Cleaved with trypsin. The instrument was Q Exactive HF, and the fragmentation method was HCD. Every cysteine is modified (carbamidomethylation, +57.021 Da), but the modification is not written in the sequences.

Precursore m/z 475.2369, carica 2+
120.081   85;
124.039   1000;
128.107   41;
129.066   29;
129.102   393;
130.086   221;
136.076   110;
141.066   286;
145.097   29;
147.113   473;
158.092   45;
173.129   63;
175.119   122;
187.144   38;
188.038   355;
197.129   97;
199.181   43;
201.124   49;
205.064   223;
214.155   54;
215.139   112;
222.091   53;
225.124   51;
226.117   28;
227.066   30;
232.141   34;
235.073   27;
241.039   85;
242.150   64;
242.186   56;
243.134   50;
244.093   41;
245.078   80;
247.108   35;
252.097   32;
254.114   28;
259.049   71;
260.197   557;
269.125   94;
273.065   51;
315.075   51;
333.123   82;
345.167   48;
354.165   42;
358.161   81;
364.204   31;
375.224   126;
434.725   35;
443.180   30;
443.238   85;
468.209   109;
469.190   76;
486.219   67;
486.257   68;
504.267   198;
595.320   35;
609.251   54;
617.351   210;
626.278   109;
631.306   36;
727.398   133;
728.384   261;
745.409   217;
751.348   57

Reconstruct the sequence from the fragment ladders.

Precursor (2+) at m/z 475.2369: neutral mass 948.459 Da.

Series: y; read from: C-terminus; start: water plus a proton (19.018):
y1 147.113: +128.095 = K
y2 260.197: +113.084 = L/I
y3 375.224: +115.027 = D
y4 504.267: +129.043 = E
y5 617.351: +113.084 = L/I
y6 745.409: +128.058 = Q
From: last y ion; to: whole peptide (MH+); difference: 204.06 = perhaps G + M(+15.99) (order unknown)

b ions read from the N-terminal end; the starting point is a proton (1.007):
b2 205.064: +204.057 = perhaps G + M(+15.99) (order unknown)
b3 333.123: +128.059 = Q

Result: [gap 204.057]QLEDLK, incomplete where a mass is shown. Read L as L or I.

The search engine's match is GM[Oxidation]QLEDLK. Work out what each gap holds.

- GM[Oxidation]: calculated 204.057, observed 204.057
The whole peptide comes to 948.459 Da, against 948.459 measured.

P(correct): 0.99
Fragment assignments: 129.102 = y1-H2O, 130.086 = y1-NH3, 141.066 = b2-CH4SO, 147.113 = y1, 205.064 = b2, 242.186 = y2-H2O, 260.197 = y2, 269.125 = b3-CH4SO, 333.123 = b3, 358.161 = internal LED, 364.204 = y6-H2O++, 375.224 = y3, 443.238 = p-CH4SO++, 486.219 = internal QLED, 486.257 = y4-H2O, 504.267 = y4, 617.351 = y5, 626.278 = b6-CH4SO, 727.398 = y6-H2O, 728.384 = y6-NH3, 745.409 = y6